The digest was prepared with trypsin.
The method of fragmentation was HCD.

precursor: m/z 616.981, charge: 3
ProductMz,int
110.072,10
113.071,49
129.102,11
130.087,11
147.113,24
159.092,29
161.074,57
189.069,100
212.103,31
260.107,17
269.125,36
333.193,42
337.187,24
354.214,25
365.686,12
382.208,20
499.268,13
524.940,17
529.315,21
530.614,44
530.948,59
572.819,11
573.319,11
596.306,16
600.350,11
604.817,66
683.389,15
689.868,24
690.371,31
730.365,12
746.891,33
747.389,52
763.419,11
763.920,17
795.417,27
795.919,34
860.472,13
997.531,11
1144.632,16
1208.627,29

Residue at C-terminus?
The residue is lysine (K).

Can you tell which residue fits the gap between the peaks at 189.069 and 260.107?
A gap of 71.038 fits alanine (A), residue mass 71.037.

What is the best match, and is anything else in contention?
  GMAPNGLPNHIM[Oxidation]APVWK: 0.99

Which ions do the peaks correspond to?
{"y1": 147.113, "y2": 333.193, "y4": 529.315, "y5": 600.350, "y6": 747.389, "y7": 860.472, "y8": 997.531, "y8++": 499.268, "y10": 1208.627, "y10++": 604.817, "y12++": 689.868, "y13++": 746.891, "y14++": 795.417, "y14+++": 530.614, "b2": 189.069, "b3": 260.107, "y1-H2O": 129.102, "y1-NH3": 130.087, "y6-CH4SO": 683.389, "y6-NH3": 730.365, "y6-NH3++": 365.686, "y10-CH4SO": 1144.632, "y10-CH4SO++": 572.819, "y10-NH3++": 596.306, "y14-CH4SO++": 763.419, "a2": 161.074, "internal-PN": 212.103, "internal-PNG": 269.125, "internal-PNGL": 382.208, "imm H": 110.072, "imm W": 159.092, "y14+++ 13C": 530.948, "y10-CH4SO++ 13C": 573.319, "y12++ 13C": 690.371, "y14-CH4SO++ 13C": 763.920, "y14++ 13C": 795.919}